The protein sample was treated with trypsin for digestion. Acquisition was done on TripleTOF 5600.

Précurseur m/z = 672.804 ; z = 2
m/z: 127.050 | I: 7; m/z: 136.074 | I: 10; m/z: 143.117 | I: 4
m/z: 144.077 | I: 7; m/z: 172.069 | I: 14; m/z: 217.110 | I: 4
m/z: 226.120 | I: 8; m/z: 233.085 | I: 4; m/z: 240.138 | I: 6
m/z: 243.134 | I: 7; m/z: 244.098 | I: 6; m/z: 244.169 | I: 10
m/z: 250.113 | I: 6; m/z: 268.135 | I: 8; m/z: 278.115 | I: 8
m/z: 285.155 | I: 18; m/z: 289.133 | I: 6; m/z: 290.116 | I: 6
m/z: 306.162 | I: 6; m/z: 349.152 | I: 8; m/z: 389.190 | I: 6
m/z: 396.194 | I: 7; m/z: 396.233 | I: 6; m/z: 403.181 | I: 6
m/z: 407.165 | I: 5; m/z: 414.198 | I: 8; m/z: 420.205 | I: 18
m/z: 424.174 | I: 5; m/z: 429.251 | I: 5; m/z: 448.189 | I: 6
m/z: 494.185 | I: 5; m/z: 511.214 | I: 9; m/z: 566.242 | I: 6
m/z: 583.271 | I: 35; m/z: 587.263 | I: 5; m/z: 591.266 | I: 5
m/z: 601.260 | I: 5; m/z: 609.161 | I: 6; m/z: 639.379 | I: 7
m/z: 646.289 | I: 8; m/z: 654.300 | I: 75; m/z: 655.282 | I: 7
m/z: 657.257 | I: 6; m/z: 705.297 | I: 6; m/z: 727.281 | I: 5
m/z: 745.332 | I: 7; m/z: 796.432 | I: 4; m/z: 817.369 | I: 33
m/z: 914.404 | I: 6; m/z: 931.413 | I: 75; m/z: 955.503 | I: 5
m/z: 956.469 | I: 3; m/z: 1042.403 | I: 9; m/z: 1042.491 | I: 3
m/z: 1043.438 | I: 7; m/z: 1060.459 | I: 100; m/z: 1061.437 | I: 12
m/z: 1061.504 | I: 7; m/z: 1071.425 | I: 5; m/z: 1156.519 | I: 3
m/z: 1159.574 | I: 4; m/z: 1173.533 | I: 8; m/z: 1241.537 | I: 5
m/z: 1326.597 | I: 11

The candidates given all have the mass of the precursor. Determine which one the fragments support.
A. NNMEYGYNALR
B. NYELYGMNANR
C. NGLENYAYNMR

C
How many b and y ions does each candidate match? 0 for A, 1 for B and 12 for C.

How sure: 0.99
Matched peaks: y2+ +MR 306.162, y3+ +N 420.205, y4+ +Y 583.271, y5+ +A 654.300, y6+ +Y 817.369, y7+ +N 931.413, y8+ +E 1060.459, y9+ +L 1173.533, y9++ 587.263, b2+ +NG 172.069, b3+ +L 285.155, b4+ +E 414.198, y2-NH3+ 289.133, y3-NH3+ 403.181, y4-NH3+ 566.242, y8-NH3+ 1043.438, y9-NH3+ 1156.519, b4-H2O+ 396.194, b5-NH3+ 511.214, a2+ 144.077, internal-LE 243.134, internal-NY 278.115, internal-NYA 349.152, imm Y 136.074